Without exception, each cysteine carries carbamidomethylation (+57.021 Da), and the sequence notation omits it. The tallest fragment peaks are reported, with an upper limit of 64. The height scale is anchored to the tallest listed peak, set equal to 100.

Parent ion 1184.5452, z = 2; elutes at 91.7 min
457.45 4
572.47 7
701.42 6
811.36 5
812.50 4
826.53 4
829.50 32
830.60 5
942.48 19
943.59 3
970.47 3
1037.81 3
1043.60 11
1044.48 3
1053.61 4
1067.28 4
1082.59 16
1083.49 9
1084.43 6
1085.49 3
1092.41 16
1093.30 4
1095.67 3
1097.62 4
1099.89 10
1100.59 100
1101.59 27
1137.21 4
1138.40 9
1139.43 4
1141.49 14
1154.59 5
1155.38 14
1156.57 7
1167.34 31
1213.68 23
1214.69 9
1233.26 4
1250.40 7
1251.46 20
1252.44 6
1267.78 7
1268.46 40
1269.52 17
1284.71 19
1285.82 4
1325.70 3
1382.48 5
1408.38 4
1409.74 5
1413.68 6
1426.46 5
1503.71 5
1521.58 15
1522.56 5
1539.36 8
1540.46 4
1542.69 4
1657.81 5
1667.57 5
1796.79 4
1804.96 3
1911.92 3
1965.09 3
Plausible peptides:
* NAFACFDEEAIGTIQEDYLR(+6.02) (99%)
Modified residues: a heavy SILAC label on R20
Theoretical neutral mass: 2367.0785 Da
Mass error: -1.1 ppm
Explained intensity: 77%
Measured neutral mass: 2367.076 Da
Order not shown by the fragments: N1-A2, F3-C5, Y18-R20
Matched peaks:
| m/z | ion |
|---|---|
| 457.45 | y3 |
| 572.47 | y4 |
| 701.42 | y5 |
| 829.50 | y6 |
| 942.48 | y7 |
| 1043.60 | y8 |
| 1100.59 | y9 |
| 1213.68 | y10 |
| 1284.71 | y11 |
| 1413.68 | y12 |
| 1542.69 | y13 |
| 1657.81 | y14 |
| 1804.96 | y15 |
| 1092.41 | y18++ |
| 1084.43 | b9 |
| 1155.38 | b10 |
| 1268.46 | b11 |
| 1325.70 | b12 |
| 1796.79 | b16 |
| 1911.92 | b17 |
| 811.36 | y6-H2O |
| 1082.59 | y9-H2O |
| 1267.78 | y11-NH3 |
| 1067.28 | b9-NH3 |
| 1138.40 | b10-NH3 |
| 1251.46 | b11-NH3 |
| 1521.58 | b14-H2O |
| 830.60 | y6 iso1 |
| 943.59 | y7 iso1 |
| 1044.48 | y8 iso1 |
| 1083.49 | y9-H2O iso1 |
| 1085.49 | b9 iso1 |
| 1101.59 | y9 iso1 |
| 1139.43 | b10-NH3 iso1 |
| 1156.57 | b10 iso1 |
| 1214.69 | y10 iso1 |
| 1252.44 | b11-NH3 iso1 |
| 1269.52 | b11 iso1 |
| 1285.82 | y11 iso1 |
| 1522.56 | b14-H2O iso1 |

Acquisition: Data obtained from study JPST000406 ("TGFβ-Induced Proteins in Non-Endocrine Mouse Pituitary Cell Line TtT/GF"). Taxonomy: Mus musculus. Peptides were generated by digestion with trypsin. Source instrument: LTQ Orbitrap. Fragment tolerance: 0.5 m/z.